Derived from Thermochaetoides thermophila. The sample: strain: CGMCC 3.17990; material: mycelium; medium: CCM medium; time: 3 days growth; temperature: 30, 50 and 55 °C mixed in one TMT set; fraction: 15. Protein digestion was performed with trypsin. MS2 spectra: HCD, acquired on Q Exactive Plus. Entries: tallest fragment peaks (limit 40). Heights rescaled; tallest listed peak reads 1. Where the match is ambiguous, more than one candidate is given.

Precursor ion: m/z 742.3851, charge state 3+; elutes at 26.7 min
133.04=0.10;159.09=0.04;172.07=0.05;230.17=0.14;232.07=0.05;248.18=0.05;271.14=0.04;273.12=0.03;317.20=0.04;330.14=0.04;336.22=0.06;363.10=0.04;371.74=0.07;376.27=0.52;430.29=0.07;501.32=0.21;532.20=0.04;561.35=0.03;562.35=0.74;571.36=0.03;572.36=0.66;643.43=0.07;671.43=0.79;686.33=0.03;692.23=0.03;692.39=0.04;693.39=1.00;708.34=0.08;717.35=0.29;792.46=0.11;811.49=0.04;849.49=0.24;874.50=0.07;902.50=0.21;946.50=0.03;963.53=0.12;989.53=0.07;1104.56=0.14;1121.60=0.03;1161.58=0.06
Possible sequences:
#1 [TMT6plex]-SLAAVAC[Carbamidomethyl]SDGTNGVMWK[TMT6plex]	99%
Modifications: a TMT 6/10/11-plex tag on the N-terminus, carbamidomethylation on C7 and a TMT 6/10/11-plex tag on K17 | Chemical formula: C90[13C]8H159N23[15N]2O29S2 | Calculated monoisotopic mass: 2224.1386 Da | Error: -2.3 ppm | Intensity explained: 88% | Backbone bonds with an ion: 15 of 16 | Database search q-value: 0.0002 | Measured neutral mass: 2224.133 Da | Residues the ladder does not order: A6-C7
Interpreted peaks: 376.27 = y1, 562.35 = y2, 693.39 = y3, 792.46 = y4, 849.49 = y5, 963.53 = y6, 1121.60 = y8, 317.20 = b1, 430.29 = b2, 501.32 = b3, 572.36 = b4, 671.43 = b5, 902.50 = b7, 989.53 = b8, 1104.56 = b9, 1161.58 = b10, 946.50 = y6-NH3, 643.43 = a5, 874.50 = a7, 172.07 = internal NG, 232.07 = internal AC[Carbamidomethyl], 271.14 = internal NGV, 273.12 = internal GTN, 330.14 = internal GTNG, 363.10 = internal C[Carbamidomethyl]SD, 133.04 = Imm-C(cam), 159.09 = Imm-W, 230.17 = whole tag